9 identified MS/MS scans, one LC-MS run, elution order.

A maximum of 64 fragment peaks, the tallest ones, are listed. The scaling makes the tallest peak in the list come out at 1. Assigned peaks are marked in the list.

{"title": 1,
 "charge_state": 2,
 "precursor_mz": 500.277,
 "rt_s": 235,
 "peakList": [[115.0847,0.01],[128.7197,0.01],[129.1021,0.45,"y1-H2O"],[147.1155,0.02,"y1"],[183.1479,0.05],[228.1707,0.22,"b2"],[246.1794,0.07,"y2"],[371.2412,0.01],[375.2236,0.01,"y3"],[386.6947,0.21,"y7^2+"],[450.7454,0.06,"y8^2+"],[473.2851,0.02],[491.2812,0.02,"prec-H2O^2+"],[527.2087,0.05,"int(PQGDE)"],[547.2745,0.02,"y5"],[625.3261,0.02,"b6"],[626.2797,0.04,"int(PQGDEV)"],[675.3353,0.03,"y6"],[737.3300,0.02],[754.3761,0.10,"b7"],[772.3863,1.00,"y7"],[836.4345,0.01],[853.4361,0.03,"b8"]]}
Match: VKPQGDEVK 99%
Molecular formula: C43H74N12O15
Intensity explained: 95%
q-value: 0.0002
Order not fixed by the main ion series: G5-D6

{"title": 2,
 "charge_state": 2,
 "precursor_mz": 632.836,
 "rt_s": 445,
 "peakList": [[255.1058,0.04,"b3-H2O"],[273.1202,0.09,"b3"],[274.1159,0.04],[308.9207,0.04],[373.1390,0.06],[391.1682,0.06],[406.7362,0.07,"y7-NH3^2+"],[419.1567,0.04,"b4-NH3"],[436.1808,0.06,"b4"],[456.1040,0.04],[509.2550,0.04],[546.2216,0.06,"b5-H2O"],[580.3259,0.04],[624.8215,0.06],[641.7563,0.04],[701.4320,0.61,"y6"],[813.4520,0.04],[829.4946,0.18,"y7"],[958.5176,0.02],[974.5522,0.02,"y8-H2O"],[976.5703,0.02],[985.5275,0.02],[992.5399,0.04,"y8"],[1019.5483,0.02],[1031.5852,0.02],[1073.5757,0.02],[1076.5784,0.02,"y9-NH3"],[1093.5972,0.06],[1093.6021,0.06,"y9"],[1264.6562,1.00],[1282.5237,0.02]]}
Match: GNTYQPSTLKR 90%
Molecular formula: C54H89N17O18
Intensity explained: 44%
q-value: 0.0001
Order not fixed by the main ion series: G1-N2, P6-R11

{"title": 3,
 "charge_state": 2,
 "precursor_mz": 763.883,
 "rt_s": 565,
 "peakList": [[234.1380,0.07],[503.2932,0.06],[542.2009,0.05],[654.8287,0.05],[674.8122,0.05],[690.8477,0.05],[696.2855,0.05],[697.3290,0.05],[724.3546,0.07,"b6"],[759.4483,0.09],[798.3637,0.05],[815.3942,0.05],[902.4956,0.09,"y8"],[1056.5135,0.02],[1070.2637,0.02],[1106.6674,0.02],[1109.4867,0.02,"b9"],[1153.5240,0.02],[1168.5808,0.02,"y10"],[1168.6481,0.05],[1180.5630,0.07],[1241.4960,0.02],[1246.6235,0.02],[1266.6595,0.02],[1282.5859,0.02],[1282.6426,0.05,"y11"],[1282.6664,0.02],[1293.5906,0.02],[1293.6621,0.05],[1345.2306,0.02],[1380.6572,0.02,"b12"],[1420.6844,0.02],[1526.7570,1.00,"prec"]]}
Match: FPNHEVQQEAISK 90%
Molecular formula: C67H103N19O22
Intensity explained: 56%
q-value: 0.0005
Order not fixed by the main ion series: F1-P2, H4-E5, Q7-E9, A10-S12

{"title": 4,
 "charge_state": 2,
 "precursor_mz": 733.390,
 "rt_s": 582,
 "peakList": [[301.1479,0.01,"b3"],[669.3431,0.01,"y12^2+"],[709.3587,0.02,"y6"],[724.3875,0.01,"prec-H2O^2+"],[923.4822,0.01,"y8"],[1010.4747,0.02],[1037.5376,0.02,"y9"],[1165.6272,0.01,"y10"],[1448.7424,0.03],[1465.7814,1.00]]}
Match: KGDKNTIVSSFNR 90%
Molecular formula: C62H104N20O21
Intensity explained: 9%
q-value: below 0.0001
Order not fixed by the main ion series: G2-D3, T6-I7, V8-R13

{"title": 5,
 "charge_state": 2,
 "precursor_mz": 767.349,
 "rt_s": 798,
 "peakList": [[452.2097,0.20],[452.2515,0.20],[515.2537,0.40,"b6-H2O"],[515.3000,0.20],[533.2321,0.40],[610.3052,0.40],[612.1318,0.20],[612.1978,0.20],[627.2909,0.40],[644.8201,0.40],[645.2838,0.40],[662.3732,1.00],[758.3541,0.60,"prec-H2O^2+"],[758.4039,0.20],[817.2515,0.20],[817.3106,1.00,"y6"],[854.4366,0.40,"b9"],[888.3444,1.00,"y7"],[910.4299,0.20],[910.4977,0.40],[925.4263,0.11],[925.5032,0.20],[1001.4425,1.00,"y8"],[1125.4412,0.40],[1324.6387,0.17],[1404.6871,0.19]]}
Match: SSASSILAHAC(+57.02)NC(+57.02)R 90%
Molecular formula: C59H100N22O22S2
Intensity explained: 42%
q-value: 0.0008
Order not fixed by the main ion series: S1-I6, A10-R14

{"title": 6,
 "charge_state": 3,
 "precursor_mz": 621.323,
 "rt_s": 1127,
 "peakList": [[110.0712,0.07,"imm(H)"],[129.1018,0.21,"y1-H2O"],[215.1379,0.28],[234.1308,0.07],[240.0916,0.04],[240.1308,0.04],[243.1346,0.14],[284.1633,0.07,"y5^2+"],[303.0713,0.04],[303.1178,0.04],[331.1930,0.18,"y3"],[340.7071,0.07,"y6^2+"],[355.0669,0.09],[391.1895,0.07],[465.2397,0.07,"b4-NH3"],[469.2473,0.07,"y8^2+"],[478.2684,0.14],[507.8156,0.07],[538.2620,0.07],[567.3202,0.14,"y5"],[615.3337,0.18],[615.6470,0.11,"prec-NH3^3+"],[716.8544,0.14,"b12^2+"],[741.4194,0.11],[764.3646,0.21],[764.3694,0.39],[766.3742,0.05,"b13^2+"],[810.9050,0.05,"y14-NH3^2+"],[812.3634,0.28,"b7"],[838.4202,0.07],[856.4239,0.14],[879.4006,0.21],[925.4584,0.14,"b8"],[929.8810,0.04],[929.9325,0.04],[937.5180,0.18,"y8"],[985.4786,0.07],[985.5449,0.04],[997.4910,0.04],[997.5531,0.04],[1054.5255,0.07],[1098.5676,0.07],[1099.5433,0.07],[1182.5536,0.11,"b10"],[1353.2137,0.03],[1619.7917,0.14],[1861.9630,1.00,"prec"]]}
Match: (-17.03)-QLKEENSIEQIHVPSK 90%
Molecular formula: C81H132N22O28
Intensity explained: 49%
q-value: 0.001
Order not fixed by the main ion series: Q1-S7, E9-Q10, P14-K16

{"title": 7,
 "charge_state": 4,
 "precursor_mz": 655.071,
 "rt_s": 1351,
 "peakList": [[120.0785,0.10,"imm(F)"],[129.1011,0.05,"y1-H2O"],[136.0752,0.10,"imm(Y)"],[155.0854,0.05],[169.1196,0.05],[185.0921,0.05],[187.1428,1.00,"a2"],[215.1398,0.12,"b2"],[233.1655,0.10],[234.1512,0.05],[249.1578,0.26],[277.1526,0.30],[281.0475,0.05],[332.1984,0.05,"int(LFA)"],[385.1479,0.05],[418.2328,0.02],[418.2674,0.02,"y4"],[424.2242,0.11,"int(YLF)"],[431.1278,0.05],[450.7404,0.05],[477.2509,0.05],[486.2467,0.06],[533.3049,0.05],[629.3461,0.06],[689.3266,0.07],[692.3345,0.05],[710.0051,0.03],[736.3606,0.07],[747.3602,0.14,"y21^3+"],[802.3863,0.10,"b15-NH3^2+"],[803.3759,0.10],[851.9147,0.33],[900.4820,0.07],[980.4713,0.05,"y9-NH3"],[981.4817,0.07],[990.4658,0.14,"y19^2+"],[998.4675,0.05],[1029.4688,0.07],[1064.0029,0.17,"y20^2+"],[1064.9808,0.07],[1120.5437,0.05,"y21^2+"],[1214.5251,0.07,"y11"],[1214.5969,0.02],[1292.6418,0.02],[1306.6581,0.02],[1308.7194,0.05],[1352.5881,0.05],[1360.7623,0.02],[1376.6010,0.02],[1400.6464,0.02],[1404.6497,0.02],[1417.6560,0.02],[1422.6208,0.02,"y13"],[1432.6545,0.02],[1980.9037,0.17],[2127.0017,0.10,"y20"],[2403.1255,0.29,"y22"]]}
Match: TIYLFAGSDKVAHGC(+57.02)YVSDDAISK 90%
Molecular formula: C116H177N29O38S
Intensity explained: 50%
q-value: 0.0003
Order not fixed by the main ion series: T1-I2, A6-V11, A12-H13, G14-D20, A21-K24

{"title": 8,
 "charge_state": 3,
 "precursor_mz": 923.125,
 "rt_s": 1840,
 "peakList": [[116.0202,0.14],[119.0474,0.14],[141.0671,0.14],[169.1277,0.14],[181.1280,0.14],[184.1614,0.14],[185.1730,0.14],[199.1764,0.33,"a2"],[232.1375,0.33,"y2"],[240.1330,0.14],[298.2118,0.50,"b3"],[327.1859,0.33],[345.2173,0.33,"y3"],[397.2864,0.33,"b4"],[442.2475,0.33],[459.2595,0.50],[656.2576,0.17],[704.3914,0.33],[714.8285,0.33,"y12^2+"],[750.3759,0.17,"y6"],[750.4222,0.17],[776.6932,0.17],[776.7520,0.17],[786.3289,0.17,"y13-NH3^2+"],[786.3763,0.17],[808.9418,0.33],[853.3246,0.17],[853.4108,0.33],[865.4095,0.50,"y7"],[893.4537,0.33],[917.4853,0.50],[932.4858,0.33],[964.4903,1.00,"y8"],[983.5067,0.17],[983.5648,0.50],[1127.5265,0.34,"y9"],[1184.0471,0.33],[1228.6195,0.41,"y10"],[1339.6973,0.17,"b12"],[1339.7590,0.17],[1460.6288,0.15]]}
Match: IIAVLETNEPVC(+57.02)AETYVDYNQLGR 90%
Molecular formula: C121H191N31O41S
Intensity explained: 42%
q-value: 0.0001
Order not fixed by the main ion series: I1-A3, L5-C12, A13-E14, Y19-Q21, G23-R24

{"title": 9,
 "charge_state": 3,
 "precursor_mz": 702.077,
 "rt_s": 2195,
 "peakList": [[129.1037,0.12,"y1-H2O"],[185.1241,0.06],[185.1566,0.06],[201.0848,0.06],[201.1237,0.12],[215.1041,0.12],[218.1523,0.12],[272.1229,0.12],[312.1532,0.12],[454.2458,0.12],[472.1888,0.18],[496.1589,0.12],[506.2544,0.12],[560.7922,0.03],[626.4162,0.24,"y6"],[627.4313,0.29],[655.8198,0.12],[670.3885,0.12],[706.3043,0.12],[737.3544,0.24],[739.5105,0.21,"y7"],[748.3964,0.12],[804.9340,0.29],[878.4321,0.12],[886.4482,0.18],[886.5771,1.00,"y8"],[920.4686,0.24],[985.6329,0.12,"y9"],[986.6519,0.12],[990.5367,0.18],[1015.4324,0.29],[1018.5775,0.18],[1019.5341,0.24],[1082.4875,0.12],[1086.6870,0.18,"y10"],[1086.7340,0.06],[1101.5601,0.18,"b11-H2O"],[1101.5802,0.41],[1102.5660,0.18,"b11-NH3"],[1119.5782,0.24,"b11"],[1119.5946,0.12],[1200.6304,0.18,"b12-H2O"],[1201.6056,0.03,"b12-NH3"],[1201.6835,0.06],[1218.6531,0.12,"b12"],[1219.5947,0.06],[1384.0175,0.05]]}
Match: ANVTHPELGVTVFLPILGVK 90%
Molecular formula: C99H162N24O26
Intensity explained: 36%
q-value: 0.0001
Order not fixed by the main ion series: A1-V10, P15-K20

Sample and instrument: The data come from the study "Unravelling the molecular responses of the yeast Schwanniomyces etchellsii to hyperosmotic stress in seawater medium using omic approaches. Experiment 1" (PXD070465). Schwanniomyces etchellsii was grown in freshwater-based (YPD) or seawater-based (SW-YPD) medium and sampled at different growth stages. Proteomes were compared to find molecular features behind its halotolerance. Conditions of this sample: organism: Schwanniomyces etchellsii; strain: CECT 11406; material: yeast cells. The digesting enzyme was trypsin. Data acquired on TripleTOF 6600+.